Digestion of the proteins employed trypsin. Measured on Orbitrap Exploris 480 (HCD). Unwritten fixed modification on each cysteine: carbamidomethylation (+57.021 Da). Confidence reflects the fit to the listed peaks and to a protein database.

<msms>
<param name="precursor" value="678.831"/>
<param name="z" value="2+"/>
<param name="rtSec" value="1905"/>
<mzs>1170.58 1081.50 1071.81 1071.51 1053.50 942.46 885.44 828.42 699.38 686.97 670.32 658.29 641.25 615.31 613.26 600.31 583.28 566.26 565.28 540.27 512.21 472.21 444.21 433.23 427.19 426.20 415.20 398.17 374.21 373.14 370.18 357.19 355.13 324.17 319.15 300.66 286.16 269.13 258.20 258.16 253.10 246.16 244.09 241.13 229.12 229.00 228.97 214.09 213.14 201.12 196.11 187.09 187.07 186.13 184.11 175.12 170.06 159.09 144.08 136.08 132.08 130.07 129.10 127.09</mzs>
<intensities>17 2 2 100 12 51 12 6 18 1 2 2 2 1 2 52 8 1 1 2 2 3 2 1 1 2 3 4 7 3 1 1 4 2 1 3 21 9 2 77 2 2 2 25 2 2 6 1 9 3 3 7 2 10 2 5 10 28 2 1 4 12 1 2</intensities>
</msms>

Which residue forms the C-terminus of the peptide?
That is arginine (R).

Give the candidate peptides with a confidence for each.
1. WVEGGEVPEQAR - secure, 99%

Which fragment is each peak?
y(10) = 1071.51; a(2) = 258.16; y(5) = 600.31; y(9) = 942.46; imm. W = 159.09; b(2) = 286.16; y(6) = 699.38; y(11) = 1170.58; y(8) = 885.44; y(10)-H2O = 1053.50; y(5)-NH3 = 583.28; y(3) = 374.21; y(7) = 828.42; y(1) = 175.12; b(3) = 415.20; internal-EGGE = 373.14; internal-VE-CO = 201.12; internal-EG = 187.07; internal-PEQA = 426.20; b(6) = 658.29; internal-VE = 229.12; y(2) = 246.16; precursor-NH3 2+ = 670.32; internal-EGG = 244.09; y(3)-NH3 = 357.19

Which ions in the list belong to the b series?
b2, b3 and b6.

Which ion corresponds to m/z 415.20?
mz=415.20; ion=b(3); description=the first 3 residues (WVE), charge 1+

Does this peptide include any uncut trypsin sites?
Zero missed sites.

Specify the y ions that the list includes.
y1, y2, y3, y5, y6, y7, y8, y9, y10 and y11.